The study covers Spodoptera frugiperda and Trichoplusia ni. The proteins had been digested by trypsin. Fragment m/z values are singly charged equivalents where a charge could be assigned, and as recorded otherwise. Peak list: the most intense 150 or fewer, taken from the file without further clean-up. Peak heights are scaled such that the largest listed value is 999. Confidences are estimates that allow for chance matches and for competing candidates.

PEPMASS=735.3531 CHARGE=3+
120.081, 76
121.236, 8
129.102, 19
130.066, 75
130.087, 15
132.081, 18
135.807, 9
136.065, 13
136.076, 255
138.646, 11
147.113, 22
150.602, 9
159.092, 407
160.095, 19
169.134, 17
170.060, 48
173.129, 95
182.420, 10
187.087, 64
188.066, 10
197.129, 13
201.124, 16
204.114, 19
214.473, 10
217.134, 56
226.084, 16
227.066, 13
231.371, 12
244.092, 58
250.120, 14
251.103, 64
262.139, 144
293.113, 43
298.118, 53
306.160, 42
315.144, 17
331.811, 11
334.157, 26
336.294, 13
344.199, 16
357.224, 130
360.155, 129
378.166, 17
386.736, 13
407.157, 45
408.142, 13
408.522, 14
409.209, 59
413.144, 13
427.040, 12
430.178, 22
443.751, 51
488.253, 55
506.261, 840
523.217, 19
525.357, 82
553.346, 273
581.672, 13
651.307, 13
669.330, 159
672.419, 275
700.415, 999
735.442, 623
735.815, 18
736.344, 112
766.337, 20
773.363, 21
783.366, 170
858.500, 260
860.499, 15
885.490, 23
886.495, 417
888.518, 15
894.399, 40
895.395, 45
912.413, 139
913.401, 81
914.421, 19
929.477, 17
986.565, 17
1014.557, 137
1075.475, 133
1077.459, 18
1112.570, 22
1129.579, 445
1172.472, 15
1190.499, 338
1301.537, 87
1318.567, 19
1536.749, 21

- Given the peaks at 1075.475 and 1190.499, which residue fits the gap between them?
  The residue mass of aspartate (D) is 115.027, which matches the gap of 115.024.

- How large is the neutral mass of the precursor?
  Evaluating 3 × (m/z − 1.00728) gives 2203.037 Da.

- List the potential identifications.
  {"TVRPVFWQDYENYPFDK": "very strong, 99%"}

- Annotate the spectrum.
  147.113 -> y1 +K, 262.139 -> y2 +D, 409.209 -> y3 +F, 506.261 -> y4 +P, 669.330 -> y5 +Y, 783.366 -> y6 +N, 912.413 -> y7 +E, 1075.475 -> y8 +Y, 1190.499 -> y9 +D, 1318.567 -> y10 +Q, 201.124 -> b2 +TV, 357.224 -> b3 +R, 553.346 -> b5 +PV, 700.415 -> b6 +F, 886.495 -> b7 +W, 443.751 -> b7(2+), 1014.557 -> b8 +Q, 1129.579 -> b9 +D, 129.102 -> y1-H2O, 130.087 -> y1-NH3, 488.253 -> y4-H2O, 766.337 -> y6-NH3, 894.399 -> y7-H2O, 1301.537 -> y10-NH3, 173.129 -> a2, 672.419 -> a6, 858.500 -> a7, 986.565 -> a8, 169.134 -> int(PV-CO), 197.129 -> int(PV), 244.092 -> int(QD), 293.113 -> int(YE), 306.160 -> int(FW-CO), 315.144 -> int(WQ), 334.157 -> int(FW), 344.199 -> int(PVF), 360.155 -> int(PFD), 407.157 -> int(QDY), 408.142 -> int(DYE), 523.217 -> int(YPFD), 773.363 -> int(PVFWQD), 120.081 -> immonium F, 136.076 -> immonium Y, 159.092 -> immonium W, 160.095 -> immonium W+i, 895.395 -> y7-H2O+i

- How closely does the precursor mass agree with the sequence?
  The m/z calculates to 735.3531, so the error is 0.0 ppm.

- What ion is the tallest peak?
  The peak at m/z 700.415 comes from b6, that is, the first 6 residues (TVRPVF), charge 1+.

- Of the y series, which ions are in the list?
  y1, y2, y3, y4, y5, y6, y7, y8, y9 and y10.

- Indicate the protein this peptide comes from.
  Uncharacterized protein LOC113500244 (LOC113500244, A0A7E5W8D7, Trichoplusia ni), residues 300 to 316.